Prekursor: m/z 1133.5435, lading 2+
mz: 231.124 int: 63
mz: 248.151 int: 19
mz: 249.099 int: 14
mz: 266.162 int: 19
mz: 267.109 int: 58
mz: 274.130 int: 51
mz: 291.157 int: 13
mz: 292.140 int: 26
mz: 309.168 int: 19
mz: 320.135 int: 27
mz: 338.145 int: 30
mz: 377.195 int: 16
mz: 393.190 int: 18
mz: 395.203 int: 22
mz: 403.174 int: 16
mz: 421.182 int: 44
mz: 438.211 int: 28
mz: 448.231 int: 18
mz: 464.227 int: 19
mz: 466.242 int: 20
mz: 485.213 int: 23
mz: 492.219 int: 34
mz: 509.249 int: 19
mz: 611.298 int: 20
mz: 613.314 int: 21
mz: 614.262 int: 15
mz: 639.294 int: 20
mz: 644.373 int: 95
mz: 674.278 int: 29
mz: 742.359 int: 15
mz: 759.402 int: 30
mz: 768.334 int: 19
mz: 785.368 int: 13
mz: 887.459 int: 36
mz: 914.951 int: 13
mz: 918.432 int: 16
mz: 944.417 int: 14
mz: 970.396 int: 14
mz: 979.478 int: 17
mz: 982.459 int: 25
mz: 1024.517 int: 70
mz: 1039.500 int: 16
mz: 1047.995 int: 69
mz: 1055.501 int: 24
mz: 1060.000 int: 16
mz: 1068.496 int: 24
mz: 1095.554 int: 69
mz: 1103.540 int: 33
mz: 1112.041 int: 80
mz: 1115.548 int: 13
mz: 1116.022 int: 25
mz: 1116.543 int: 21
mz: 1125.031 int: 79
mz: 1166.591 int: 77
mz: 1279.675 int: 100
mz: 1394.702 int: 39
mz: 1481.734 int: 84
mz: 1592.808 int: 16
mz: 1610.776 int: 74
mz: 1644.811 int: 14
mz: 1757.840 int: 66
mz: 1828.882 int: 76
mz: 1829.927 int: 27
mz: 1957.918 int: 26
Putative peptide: [+43.0058]-KHEAFESDLAAHQDRVEQI [firm]
Mods: carbamylation on the N-terminus | Formula: C96H148N30O34 | Intensity explained: 64%
Peak assignments:
y5	644.373
y6	759.402
y7	887.459
y8	1024.517
y9	1095.554
y10	1166.591
y11	1279.675
y12	1394.702
y13	1481.734
y14	1610.776
y15	1757.840
y16	1828.882
y16++	914.951
y17	1957.918
y18++	1047.995
b2	309.168
b3	438.211
b4	509.249
b2-H2O	291.157
b2-NH3	292.140
b3-NH3	421.182
b4-NH3	492.219
b5-NH3	639.294
b6-NH3	768.334
b8-NH3	970.396
prec-NH3++	1125.031
int(HE-H2O)	249.099
int(HE)	267.109
int(HEA-H2O)	320.135
int(HEA)	338.145
int(HEAF)	485.213

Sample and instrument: The biological material was derived from Homo sapiens. Recorded for this sample: clinical group: histologically normal; time: adult; material: monocytes; extract: basic reversed-phase peptide fractionation; method: basic reversed-phase fractionation, LTQ Orbitrap Elite; fraction: 27. MS/MS fragmentation: HCD.